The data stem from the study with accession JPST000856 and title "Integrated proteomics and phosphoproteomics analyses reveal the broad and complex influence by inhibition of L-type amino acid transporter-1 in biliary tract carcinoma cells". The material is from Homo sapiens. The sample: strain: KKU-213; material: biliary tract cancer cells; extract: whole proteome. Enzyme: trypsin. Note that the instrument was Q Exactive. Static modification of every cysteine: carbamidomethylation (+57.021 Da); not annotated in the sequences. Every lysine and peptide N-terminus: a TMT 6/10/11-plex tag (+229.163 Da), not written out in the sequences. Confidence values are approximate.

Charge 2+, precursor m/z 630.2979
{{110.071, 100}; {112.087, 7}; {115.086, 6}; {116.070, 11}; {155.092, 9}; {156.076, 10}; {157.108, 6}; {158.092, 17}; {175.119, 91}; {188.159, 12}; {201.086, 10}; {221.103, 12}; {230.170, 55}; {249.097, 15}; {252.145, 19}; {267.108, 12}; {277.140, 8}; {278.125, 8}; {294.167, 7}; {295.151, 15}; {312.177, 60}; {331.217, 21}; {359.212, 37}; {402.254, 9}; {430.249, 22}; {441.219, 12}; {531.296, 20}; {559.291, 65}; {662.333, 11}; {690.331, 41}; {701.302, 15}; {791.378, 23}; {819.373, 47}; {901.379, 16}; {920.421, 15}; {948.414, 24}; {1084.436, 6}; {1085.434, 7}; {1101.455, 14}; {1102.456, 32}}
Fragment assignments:
- y1, 175.119
- y2, 312.177
- y3, 441.219
- y5, 701.302
- y7, 901.379
- b1, 359.212
- b2, 430.249
- b3, 559.291
- b4, 690.331
- b5, 819.373
- b6, 948.414
- y1-H2O, 157.108
- y1-NH3, 158.092
- y2-H2O, 294.167
- y2-NH3, 295.151
- a1, 331.217
- a2, 402.254
- a3, 531.296
- a4, 662.333
- a5, 791.378
- a6, 920.421
- int. AE, 201.086
- int. EH-H2O, 249.097
- int. EH, 267.108
- immonium H, 110.071
- immonium R-NH3, 112.087
- whole tag, 230.170
Putative peptide: EAEMEEHR
Estimated confidence: near certain
Also possible: n/a
Mods: only the fixed ones
Precursor error: -0.2 ppm
Intensity explained: 84%
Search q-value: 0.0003
Protein match: Eukaryotic translation initiation factor 4 gamma 1 (EIF4G1, Q04637)
Location: 1008-1015
Species: Homo sapiens
Precursor neutral mass: 1258.581 Da
Order not shown by the fragments: none